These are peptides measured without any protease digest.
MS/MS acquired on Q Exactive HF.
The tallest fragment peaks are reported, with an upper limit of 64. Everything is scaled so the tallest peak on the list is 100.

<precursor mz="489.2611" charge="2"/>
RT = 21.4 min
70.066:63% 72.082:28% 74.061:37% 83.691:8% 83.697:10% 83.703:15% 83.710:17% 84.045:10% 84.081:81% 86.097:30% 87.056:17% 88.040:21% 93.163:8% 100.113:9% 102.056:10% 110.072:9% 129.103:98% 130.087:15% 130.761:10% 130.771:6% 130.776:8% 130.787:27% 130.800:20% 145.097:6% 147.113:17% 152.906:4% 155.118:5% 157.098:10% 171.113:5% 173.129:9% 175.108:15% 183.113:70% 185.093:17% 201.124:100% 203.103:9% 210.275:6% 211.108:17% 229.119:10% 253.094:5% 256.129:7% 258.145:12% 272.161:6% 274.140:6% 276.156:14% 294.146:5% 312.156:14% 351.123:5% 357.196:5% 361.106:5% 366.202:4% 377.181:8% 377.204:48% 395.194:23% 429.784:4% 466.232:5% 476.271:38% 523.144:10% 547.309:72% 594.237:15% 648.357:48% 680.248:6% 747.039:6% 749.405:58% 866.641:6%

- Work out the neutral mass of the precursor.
  Mass (neutral) 976.508 Da, computed as (m/z − 1.00728) × 2.

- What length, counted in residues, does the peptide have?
  Its length is 9 residues.

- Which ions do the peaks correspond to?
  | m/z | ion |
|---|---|
| 147.113 | y1 |
| 276.156 | y2 |
| 377.204 | y3 |
| 476.271 | y4 |
| 547.309 | y5 |
| 648.357 | y6 |
| 749.405 | y7 |
| 229.119 | b2 |
| 129.103 | y1-H2O |
| 130.087 | y1-NH3 |
| 258.145 | y2-H2O |
| 366.202 | y7-H2O++ |
| 211.108 | b2-H2O |
| 312.156 | b3-H2O |
| 102.056 | a1 |
| 201.124 | a2 |
| 256.129 | int(TTA-H2O) |
| 272.161 | int(TAV) |
| 274.140 | int(TTA) |
| 72.082 | imm(V) |
| 74.061 | imm(T) |
| 84.045 | imm(E-H2O) |
| 84.081 | imm(K-NH3) |

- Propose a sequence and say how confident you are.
  EVTTAVTEK (99%)